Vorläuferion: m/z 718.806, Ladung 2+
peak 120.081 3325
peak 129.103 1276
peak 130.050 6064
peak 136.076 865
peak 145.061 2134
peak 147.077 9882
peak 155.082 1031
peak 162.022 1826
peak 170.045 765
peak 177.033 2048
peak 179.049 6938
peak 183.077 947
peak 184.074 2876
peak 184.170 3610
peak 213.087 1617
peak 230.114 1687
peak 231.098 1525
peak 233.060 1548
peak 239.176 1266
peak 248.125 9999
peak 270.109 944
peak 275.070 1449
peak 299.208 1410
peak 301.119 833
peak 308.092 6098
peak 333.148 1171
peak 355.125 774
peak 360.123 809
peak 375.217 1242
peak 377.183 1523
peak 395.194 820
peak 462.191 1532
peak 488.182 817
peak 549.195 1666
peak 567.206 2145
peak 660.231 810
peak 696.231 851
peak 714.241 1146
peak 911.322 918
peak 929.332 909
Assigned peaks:
  147.077 y1
  248.125 y2
  395.194 y3
  183.077 b2
  355.125 b4
  567.206 b6
  714.241 b7
  929.332 b9
  130.050 y1-17
  230.114 y2-18
  231.098 y2-17
  377.183 y3-18
  549.195 b6-18
  696.231 b7-18
  911.322 b9-18
  155.082 a2
  270.109 a3
  213.087 internal-PD
  360.123 internal-PDM[Oxidation]
  488.182 internal-PDM[Oxidation]Q
  120.081 F immonium
Candidate sequences: {"[Gln->pyro-Glu]-QADGPDM[Oxidation]QSLFTQ": 0.99}
Monoisotopic mass: 1435.5926 Da | Intensity explained: 55% | Organism: Mus musculus

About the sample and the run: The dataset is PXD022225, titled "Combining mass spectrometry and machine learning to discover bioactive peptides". The sample was taken from Mus musculus. The experiment did not involve protease digestion of the sample. Tandem mass spectra were obtained by HCD.